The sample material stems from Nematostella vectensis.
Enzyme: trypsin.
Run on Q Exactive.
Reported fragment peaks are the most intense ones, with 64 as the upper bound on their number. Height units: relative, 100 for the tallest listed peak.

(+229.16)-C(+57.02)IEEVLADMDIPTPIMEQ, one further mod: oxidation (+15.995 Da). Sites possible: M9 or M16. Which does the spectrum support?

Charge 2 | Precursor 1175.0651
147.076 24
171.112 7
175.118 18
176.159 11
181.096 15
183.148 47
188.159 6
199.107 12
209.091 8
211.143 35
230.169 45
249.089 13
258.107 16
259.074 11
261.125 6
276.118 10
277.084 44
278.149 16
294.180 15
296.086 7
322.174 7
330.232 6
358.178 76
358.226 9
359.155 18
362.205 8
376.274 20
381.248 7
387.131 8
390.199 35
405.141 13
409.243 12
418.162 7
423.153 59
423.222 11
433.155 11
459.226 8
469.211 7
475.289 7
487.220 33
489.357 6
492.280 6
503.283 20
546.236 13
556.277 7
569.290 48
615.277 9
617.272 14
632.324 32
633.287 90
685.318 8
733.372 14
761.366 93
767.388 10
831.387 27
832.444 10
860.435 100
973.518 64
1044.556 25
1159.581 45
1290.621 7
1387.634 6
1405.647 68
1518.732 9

The modification is on M16: (+229.16)-C(+57.02)IEEVLADMDIPTPIM(+15.99)EQ. When tested against y3 at 423.153, y5 at 633.287 and b10 at 1405.647, the placement at M16 holds and the placement at M9 does not.

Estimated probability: 99%
Peak labels: 147.08 is y1, 171.11 is internal PT-CO, 181.10 is internal PT-H2O, 183.15 is internal IP-CO, 199.11 is internal PT, 211.14 is internal IP, 230.17 is whole tag, 249.09 is internal M(+15.99)E-CO, 258.11 is y2-H2O, 259.07 is internal M(+15.99)E-H2O, 261.13 is internal IM(+15.99), 276.12 is y2, 277.08 is internal M(+15.99)E, 358.18 is internal PIM(+15.99), 359.16 is y3-CH4SO, 362.21 is a1, 390.20 is b1, 405.14 is y3-H2O, 409.24 is internal IPTP, 423.15 is y3, 459.23 is internal TPIM(+15.99), 475.29 is a2, 487.22 is internal PIM(+15.99)E, 503.28 is b2, 556.28 is internal PTPIM(+15.99), 569.29 is y5-CH4SO, 615.28 is y5-H2O, 632.32 is b3, 633.29 is y5, 685.32 is internal PTPIM(+15.99)E, 733.37 is a4, 761.37 is b4, 767.39 is y7-CH4SO, 831.39 is y7, 832.44 is a5, 860.44 is b5, 973.52 is b6, 1044.56 is b7, 1159.58 is b8, 1290.62 is b9, 1387.63 is b10-H2O, 1405.65 is b10, 1518.73 is b11